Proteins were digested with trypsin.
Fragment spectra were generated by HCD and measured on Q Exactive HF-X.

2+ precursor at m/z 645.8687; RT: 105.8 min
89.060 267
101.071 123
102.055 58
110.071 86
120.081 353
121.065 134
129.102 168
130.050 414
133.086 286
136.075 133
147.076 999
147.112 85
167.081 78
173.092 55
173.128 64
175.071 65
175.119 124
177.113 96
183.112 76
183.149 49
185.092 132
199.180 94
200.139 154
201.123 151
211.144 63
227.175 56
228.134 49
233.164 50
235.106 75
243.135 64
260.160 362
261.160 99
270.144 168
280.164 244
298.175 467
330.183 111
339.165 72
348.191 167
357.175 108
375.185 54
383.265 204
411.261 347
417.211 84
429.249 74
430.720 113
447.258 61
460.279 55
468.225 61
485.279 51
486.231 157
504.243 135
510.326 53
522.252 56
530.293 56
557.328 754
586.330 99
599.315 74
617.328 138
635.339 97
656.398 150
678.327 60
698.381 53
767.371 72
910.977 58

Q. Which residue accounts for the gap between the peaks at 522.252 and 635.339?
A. That is a gap of 113.087, so it matches leucine or isoleucine (L/I) (residue mass 113.084).

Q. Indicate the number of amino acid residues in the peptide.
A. 12 amino acid residues.

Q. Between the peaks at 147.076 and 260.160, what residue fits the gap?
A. The separation is 113.084, consistent with leucine or isoleucine (L/I) at residue mass 113.084.

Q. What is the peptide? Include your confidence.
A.
- SSLSFLVPSLLQ (prob. 99%)

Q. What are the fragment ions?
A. 101.07 = immonium Q | 120.08 = immonium F | 130.05 = y1-NH3 | 147.08 = y1 | 167.08 = internal PS-H2O | 173.13 = internal SL-CO | 175.07 = b2 | 183.11 = internal SL-H2O | 185.09 = internal PS | 199.18 = internal LL-CO | 201.12 = internal SL | 227.18 = internal LL | 233.16 = internal FL-CO | 235.11 = internal SF | 243.14 = y2-NH3 | 260.16 = y2 | 261.16 = internal FL | 270.14 = b3-H2O | 280.16 = internal PSL-H2O | 298.18 = internal PSL | 330.18 = internal LSF-H2O | 348.19 = internal LSF | 357.18 = b4-H2O | 375.19 = b4 | 411.26 = internal PSLL | 447.26 = internal SFLV | 460.28 = y4 | 504.24 = b5-H2O | 522.25 = b5 | 557.33 = y5 | 617.33 = b6-H2O | 635.34 = b6 | 656.40 = y6

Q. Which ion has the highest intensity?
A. Ion y1 is the peak at m/z 147.076: the last residue (Q), charge 1+.

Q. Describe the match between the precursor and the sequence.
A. Calculated m/z 645.8688 implies an error of -0.2 ppm.

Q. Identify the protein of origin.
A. Nuclear pore complex protein Nup155 (NUP155, O75694), residues 259 to 270.